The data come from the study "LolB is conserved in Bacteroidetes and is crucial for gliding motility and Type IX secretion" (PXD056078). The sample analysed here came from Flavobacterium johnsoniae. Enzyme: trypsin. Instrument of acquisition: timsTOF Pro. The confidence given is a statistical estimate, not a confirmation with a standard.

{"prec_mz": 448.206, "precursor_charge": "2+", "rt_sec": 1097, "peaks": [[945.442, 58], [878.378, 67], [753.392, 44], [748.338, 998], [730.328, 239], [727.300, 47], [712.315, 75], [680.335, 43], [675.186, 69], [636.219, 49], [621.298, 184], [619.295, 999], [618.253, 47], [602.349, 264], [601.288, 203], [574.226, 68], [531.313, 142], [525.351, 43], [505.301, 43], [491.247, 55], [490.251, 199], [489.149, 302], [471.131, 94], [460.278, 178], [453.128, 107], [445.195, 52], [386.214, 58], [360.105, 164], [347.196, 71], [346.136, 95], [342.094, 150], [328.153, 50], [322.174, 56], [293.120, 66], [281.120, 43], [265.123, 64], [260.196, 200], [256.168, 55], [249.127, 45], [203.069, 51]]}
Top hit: FEEDDLK [50%]; else FEEDDIK [50%]
The sequence fits with Ile and with Leu.
Fragment ions for the first candidate: 619.295 is y(5), 748.338 is y(6), 489.149 is internal EEDD, 730.328 is y(6)-H2O, 601.288 is y(5)-H2O, 260.196 is y(2), 490.251 is y(4), 360.105 is internal EDD, 342.094 is internal EDD-H2O, 636.219 is b(5), 249.127 is a(2)
Another precursor seems to contribute: EYAALEAK [z=2] - 347.196 is y(3), 460.278 is y(4), 531.313 is y(5), 602.349 is y(6)